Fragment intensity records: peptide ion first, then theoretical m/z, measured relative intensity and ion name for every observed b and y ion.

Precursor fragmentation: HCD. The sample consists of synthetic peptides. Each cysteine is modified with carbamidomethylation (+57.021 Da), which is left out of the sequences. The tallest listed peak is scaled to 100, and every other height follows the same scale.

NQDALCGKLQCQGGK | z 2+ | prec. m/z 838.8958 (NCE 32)
(147.113 28) y1
(204.134 28) y2
(243.109 78) b2
(261.156 61) y3
(358.136 83) b3
(389.214 13) y4
(429.173 83) b4
(542.257 16) b5
(549.245 60) y5
(568.271 31) y10(2+)
(624.813 8) y11(2+)
(677.304 49) y6
(702.288 9) b6
(717.845 22) y13(2+)
(790.388 73) y7
(918.483 18) y8
(975.504 81) y9
(1000.488 11) b9
(1128.547 8) b10
(1135.535 100) y10
(1248.619 43) y11
(1288.577 5) b11
(1319.656 28) y12
(1416.636 10) b12
(1434.683 34) y13

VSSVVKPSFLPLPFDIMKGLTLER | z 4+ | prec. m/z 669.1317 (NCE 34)
(175.119 60) y1
(187.108 42) b2
(274.140 6) b3
(304.162 6) y2
(373.208 19) b4
(408.751 6) y7(2+)
(417.246 21) y3
(472.277 14) b5
(518.293 18) y4
(530.813 7) y9(2+)
(588.326 9) y10(2+)
(631.377 7) y5
(661.860 19) y11(2+)
(688.399 73) y6
(710.387 100) y12(2+)
(784.456 8) b8
(815.455 18) y14(2+)
(816.494 43) y7
(931.525 21) b9
(945.531 9) y16(2+)
(947.534 30) y8
(1060.618 15) y9
(1175.645 18) y10

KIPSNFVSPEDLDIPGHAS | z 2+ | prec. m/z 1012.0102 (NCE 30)
(242.186 5) b2
(314.146 14) y3
(371.167 5) y4
(468.220 100) y5
(581.304 16) y6
(696.331 4) y7
(721.862 2) b13(2+)
(786.451 7) b7
(809.415 6) y8
(873.483 6) b8
(891.421 27) y17(2+)
(923.970 5) b17(2+)
(924.442 6) y9
(947.963 3) y18(2+)
(959.489 9) b18(2+)
(1150.537 15) y11
(1214.605 4) b11
(1237.570 16) y12
(1336.638 5) y13
(1442.716 4) b13
(1555.800 4) b14

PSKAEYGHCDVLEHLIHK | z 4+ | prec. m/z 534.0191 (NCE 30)
(147.113 80) y1
(157.097 39) b3(2+)
(185.092 35) b2
(284.172 33) y2
(313.187 15) b3
(324.203 40) y5(2+)
(382.494 13) b10(3+)
(384.224 10) b4
(397.256 30) y3
(435.709 42) b8(2+)
(467.575 32) y11(3+)
(494.801 20) y8(2+)
(510.340 33) y4
(513.267 21) b5
(540.937 27) y13(3+)
(541.912 39) b14(3+)
(552.314 7) y9(2+)
(573.238 39) b10(2+)
(579.607 15) b15(3+)
(607.630 35) y15(3+)
(617.302 7) b16(3+)
(622.772 49) b11(2+)
(632.329 38) y10(2+)
(647.399 21) y5
(650.328 57) y16(3+)
(662.988 23) b17(3+)
(679.339 100) y17(3+)
(700.859 21) y11(2+)
(729.370 19) y12(2+)
(743.835 37) b13(2+)
(776.441 22) y6
(810.901 14) y13(2+)
(868.907 17) b15(2+)
(889.525 11) y7
(910.941 33) y15(2+)
(925.449 12) b16(2+)

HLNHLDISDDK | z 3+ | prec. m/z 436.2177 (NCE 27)
(147.113 20) y1
(251.150 11) b2
(251.630 32) b4(2+)
(262.140 65) y2
(289.145 1) y5(2+)
(308.172 12) b5(2+)
(365.193 13) b3
(365.685 100) b6(2+)
(377.167 6) y3
(403.201 2) y7(2+)
(422.227 15) b7(2+)
(464.199 23) y4
(465.743 8) b8(2+)
(471.730 5) y8(2+)
(502.252 54) b4
(523.257 36) b9(2+)
(528.751 5) y9(2+)
(577.283 25) y5
(580.770 10) b10(2+)
(585.293 7) y10(2+)
(615.336 6) b5
(692.310 51) y6
(730.363 14) b6
(805.394 9) y7
(843.447 2) b7
(930.479 1) b8
(942.453 1) y8

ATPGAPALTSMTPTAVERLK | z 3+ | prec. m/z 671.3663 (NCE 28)
(147.113 8) y1
(173.092 17) b2
(398.203 7) b5
(416.298 2) y3
(457.277 40) y8(2+)
(507.801 10) y9(2+)
(545.341 6) y4
(616.837 6) y11(2+)
(644.409 4) y5
(667.361 10) y12(2+)
(715.446 6) y6
(723.903 10) y13(2+)
(759.421 8) y14(2+)
(807.948 100) y15(2+)
(816.494 8) y7
(843.466 15) y16(2+)
(867.457 3) b10
(871.977 21) y17(2+)
(913.547 52) y8
(920.503 77) y18(2+)
(1014.594 14) y9
(1232.667 7) y11
(1333.714 3) y12

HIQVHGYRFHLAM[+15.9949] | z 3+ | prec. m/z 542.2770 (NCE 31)
(166.053 47) y1
(237.090 32) y2
(251.150 50) b2
(308.172 5) b5(2+)
(478.277 6) b4
(496.265 6) b8(2+)
(569.799 17) b9(2+)
(574.277 15) y9(2+)
(623.811 4) y10(2+)
(638.328 100) b10(2+)
(687.840 13) y11(2+)
(694.870 26) b11(2+)
(730.389 30) b12(2+)
(744.382 15) y12(2+)
(1010.488 7) y8

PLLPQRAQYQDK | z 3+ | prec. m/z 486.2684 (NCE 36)
(147.113 26) y1
(211.144 88) b2
(262.140 38) y2
(324.228 5) b3
(390.198 5) y3
(518.762 7) y8(2+)
(567.289 100) y9(2+)
(623.831 30) y10(2+)
(680.373 7) y11(2+)
(752.357 4) y6
(908.458 7) y7
(1036.517 7) y8
(1133.570 27) y9

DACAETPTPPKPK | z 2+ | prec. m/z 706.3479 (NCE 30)
(147.113 3) y1
(187.071 12) b2
(244.166 41) y2
(347.102 55) b3
(372.261 3) y3
(382.737 2) y7(2+)
(418.139 24) b4
(433.261 2) y8(2+)
(469.313 7) y4
(533.301 2) y10(2+)
(547.182 22) b5
(566.366 88) y5
(613.316 32) y11(2+)
(648.229 18) b6
(648.834 11) y12(2+)
(667.414 7) y6
(745.282 2) b7
(764.466 100) y7
(846.330 6) b8
(865.514 63) y8
(994.557 49) y9
(1040.435 1) b10
(1065.594 47) y10
(1168.530 2) b11
(1225.625 8) y11

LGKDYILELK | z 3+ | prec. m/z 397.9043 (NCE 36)
(147.113 81) y1
(171.113 4) b2
(260.197 100) y2
(289.153 2) b5(2+)
(299.208 7) b3
(389.239 24) y3
(414.235 27) b4
(502.324 59) y4
(577.298 33) b5
(615.408 8) y5
(690.382 9) b6
(778.471 6) y6
(893.498 12) y7

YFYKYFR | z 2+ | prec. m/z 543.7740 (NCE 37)
(175.119 24) y1
(307.176 6) y4(2+)
(311.139 23) b2
(322.187 11) y2
(388.708 9) y5(2+)
(462.242 10) y6(2+)
(474.202 1) b3
(485.251 57) y3
(602.297 3) b4
(613.346 65) y4
(765.361 1) b5
(776.409 100) y5
(923.477 21) y6